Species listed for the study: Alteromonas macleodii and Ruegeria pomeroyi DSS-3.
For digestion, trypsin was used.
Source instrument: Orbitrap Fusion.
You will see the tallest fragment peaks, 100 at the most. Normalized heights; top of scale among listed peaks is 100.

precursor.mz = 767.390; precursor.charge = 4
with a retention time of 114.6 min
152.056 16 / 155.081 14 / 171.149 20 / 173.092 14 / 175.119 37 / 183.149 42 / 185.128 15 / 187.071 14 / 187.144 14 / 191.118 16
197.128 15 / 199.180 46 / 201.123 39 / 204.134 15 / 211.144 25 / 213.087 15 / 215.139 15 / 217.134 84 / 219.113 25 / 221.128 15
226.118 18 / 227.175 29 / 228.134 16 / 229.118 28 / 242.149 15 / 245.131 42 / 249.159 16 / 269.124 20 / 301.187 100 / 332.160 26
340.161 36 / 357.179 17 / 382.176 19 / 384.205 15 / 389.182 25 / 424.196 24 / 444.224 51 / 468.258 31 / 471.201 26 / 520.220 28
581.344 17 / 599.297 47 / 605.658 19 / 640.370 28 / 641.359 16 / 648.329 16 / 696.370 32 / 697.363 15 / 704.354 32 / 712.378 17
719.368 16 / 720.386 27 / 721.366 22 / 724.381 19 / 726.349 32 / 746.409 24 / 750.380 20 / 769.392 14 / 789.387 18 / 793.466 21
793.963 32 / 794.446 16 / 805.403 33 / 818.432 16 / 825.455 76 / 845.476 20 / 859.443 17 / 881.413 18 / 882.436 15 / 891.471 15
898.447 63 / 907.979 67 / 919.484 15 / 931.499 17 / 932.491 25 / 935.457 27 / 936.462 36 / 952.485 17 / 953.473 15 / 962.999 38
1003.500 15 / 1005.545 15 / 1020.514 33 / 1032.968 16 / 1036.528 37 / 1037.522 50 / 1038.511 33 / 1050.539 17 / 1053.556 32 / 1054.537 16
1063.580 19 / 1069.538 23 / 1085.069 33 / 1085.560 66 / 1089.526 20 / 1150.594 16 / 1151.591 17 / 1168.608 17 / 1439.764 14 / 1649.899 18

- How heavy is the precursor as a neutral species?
  Take the m/z, subtract 1.00728, multiply what remains by 4, and you get 3065.531 Da.

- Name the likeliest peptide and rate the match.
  {"ADIKPGNAMPFSGMPIGTIVHNIEM[Oxidation]KPGK": 0.90}

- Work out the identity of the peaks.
  204.134 y2 | 301.187 y3 | 818.432 y7 | 932.491 y8 | 1069.538 y9 | 1168.608 y10 | 641.359 y11(2+) | 1439.764 y13 | 720.386 y13(2+) | 1649.899 y15 | 825.455 y15(2+) | 919.484 y17(2+) | 962.999 y18(2+) | 1036.528 y19(2+) | 1085.069 y20(2+) | 1150.594 y21(2+) | 187.071 b2 | 696.370 b7 | 384.205 b8(2+) | 898.447 b9 | 712.378 b21(3+) | 750.380 b22(3+) | 1005.545 y9-64 | 1151.591 y10-17 | 881.413 b9-17 | 805.403 b16-18(2+) | 269.124 int(PGN) | 332.160 int(PFS) | 340.161 int(PGNA) | 357.179 int(NIE) | 389.182 int(PFSG) | 471.201 int(PGNAM) | 520.220 int(PFSGM)

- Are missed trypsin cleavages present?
  None were missed.